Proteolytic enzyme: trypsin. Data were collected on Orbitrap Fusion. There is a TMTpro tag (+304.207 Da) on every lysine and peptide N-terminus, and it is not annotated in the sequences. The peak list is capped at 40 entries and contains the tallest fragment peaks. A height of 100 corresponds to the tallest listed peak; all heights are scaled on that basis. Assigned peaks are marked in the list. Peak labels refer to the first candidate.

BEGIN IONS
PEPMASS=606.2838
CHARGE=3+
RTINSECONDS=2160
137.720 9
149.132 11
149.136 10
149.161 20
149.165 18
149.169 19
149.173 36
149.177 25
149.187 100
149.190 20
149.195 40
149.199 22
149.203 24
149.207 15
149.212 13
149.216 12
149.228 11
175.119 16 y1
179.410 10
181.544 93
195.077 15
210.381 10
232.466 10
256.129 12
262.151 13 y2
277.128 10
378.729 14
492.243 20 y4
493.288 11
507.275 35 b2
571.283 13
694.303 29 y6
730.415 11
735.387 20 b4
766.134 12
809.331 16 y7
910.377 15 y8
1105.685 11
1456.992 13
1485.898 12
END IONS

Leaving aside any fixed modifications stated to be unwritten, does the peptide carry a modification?
Nope.

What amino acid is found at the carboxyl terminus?
Arginine, i.e. R.

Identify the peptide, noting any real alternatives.
SDVETATDSDTESR
Probability correct: 99%